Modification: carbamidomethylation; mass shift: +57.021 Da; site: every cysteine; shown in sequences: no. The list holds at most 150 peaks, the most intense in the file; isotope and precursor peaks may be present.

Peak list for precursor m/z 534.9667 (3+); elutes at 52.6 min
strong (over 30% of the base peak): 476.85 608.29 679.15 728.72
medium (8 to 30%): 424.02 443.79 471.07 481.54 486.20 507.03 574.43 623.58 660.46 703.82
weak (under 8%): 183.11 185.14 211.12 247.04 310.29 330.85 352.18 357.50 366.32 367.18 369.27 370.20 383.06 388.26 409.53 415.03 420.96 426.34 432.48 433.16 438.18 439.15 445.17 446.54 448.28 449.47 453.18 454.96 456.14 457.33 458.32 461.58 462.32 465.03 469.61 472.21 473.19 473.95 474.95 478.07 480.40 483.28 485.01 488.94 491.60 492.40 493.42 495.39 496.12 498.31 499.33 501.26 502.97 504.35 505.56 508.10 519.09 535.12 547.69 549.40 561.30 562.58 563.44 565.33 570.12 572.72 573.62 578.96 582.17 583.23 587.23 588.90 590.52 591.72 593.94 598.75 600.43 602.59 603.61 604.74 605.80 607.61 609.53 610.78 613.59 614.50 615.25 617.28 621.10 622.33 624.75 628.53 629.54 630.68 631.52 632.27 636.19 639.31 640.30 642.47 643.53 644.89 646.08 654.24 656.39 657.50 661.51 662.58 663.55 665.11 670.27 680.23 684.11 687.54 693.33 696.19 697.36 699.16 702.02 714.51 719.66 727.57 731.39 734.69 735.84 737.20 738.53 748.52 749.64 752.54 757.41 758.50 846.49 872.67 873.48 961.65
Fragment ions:
* 247.04 = y2
* 457.33 = y4
* 757.41 = y7
* 369.27 = b3
* 660.46 = b5
* 731.39 = b6
* 846.49 = b7
* 424.02 = b7++
* 481.54 = b8++
* 679.15 = b12++
* 728.72 = b13++
* 486.20 = b13+++
* 458.32 = y4 M+1
* 758.50 = y7 M+1
Plausible peptides: {"VLRYKADDGKPLVE": "99%"}
Calculated monoisotopic mass: 1601.8777 Da
Mass error: +0.4 ppm
Share of listed intensity explained: 18%
Source protein: 6-phosphogluconate dehydrogenase, decarboxylating (SPBC660.16, P78812)
Taxon: Schizosaccharomyces pombe
Precursor neutral mass: 1601.878 Da
Cleavage: one end was not made by the enzyme
Residues whose order the peaks leave open: V1-R3, Y4-K5, G9-K10, P11-L12

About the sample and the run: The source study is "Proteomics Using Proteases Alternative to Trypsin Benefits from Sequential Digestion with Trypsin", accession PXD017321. Derived from Schizosaccharomyces pombe OY26. Conditions of this sample: strain: oy26; material: whole cell lysate; extract: in-gel digest with GluC. The sample was digested using Glu-C. Spectra were acquired by CID fragmentation; the instrument was LTQ Orbitrap Elite. Expect fragment mass errors of up to 0.5 m/z.